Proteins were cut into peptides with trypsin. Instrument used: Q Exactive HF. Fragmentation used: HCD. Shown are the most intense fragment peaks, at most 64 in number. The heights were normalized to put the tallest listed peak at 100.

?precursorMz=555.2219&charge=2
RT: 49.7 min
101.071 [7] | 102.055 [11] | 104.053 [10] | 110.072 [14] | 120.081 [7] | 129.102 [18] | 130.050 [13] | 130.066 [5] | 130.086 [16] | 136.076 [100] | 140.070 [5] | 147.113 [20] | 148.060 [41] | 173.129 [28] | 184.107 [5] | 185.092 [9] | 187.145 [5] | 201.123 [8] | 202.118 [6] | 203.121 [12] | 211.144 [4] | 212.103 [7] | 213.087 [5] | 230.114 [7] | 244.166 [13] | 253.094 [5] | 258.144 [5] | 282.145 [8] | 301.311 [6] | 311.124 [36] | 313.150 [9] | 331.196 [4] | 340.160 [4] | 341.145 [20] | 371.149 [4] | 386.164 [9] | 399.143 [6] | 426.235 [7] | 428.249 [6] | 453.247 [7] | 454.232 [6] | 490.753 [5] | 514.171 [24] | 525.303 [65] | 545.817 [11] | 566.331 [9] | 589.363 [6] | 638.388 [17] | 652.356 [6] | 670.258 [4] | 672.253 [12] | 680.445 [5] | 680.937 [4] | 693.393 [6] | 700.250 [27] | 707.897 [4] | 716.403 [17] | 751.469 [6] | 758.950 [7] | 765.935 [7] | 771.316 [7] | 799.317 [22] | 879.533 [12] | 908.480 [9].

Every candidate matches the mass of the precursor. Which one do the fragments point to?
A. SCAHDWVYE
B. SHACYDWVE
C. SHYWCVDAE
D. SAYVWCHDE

Answer: A
b and y ions matched to peaks: 6 for A, 2 for B, 1 for C and 1 for D.

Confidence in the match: confident, 99%
Peak labels: [(102.06, "E immonium"), (110.07, "H immonium"), (130.05, "y1-H2O"), (136.08, "Y immonium"), (148.06, "y1"), (311.12, "y2"), (371.15, "a4"), (399.14, "b4"), (514.17, "b5"), (672.25, "a6"), (700.25, "b6"), (799.32, "b7")]